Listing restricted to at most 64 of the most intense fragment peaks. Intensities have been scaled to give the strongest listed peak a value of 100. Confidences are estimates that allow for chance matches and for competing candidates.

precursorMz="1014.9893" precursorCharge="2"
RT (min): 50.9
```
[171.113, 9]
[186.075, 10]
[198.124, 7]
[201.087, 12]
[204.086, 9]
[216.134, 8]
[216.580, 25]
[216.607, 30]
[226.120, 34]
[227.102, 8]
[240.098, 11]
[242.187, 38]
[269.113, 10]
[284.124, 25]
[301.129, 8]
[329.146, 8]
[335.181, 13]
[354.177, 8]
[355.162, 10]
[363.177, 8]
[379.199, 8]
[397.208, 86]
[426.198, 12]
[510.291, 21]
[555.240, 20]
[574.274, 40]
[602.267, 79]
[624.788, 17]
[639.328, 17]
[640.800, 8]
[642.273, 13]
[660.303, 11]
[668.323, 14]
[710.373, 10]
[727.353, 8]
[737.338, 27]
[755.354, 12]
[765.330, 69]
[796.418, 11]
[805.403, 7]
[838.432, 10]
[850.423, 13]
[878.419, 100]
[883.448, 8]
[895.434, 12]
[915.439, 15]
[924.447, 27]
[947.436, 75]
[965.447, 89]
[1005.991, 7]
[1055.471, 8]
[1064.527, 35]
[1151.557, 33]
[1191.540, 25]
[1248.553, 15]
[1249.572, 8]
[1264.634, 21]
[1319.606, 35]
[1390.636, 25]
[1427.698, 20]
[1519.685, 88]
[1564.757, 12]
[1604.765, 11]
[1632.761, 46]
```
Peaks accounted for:
internal QP-28 198.124
internal AE 201.087
internal KS 216.134
internal QP 226.120
internal PE 227.102
b2 240.098
internal IK 242.187
y2 269.113
internal PEG 284.124
internal HY 301.129
internal EGAA 329.146
internal QPQ 354.177
internal PEGA 355.162
internal PQH 363.177
y3-18 379.199
y3 397.208
internal PEGAA 426.198
y4 510.291
internal PEGAAE 555.240
a5 574.274
b5 602.267
b11^2 624.788
y5 639.328
b12^2 660.303
y6 710.373
a6 737.338
b6 765.330
y8 838.432
a7 850.423
b7 878.419
y16^2 895.434
b17-18^2 915.439
b17^2 924.447
b8-18 947.436
b8 965.447
p-18^2 1005.991
y10 1064.527
y11 1151.557
b10 1191.540
b11 1248.553
y12 1264.634
b12 1319.606
b13 1390.636
y13 1427.698
b14 1519.685
y14 1564.757
a15 1604.765
b15 1632.761
Possible sequences:
1) [-17.0265]-QQPQHYLSPEGAAEIKSY 0.99
Precursor mass error: +2.6 ppm
Explained intensity: 87%
Bond coverage: 14 of 17
Source protein: Pupal cuticle protein Edg-78E (HERILL_LOCUS13170, A0A7R8V158)
Location: 17-34
Taxon: Hermetia illucens

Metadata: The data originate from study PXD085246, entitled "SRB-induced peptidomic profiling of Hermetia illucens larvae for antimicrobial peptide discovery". Sample organism: Hermetia illucens. Conditions of this sample: material: whole larvae; time: fifth-instar larvae, 24 h after challenge; treatment: untreated control; extract: 8 M urea lysate, ultrafiltration filtrate (peptides). Protease: none. Note that the data were acquired on Q Exactive HF-X with HCD fragmentation.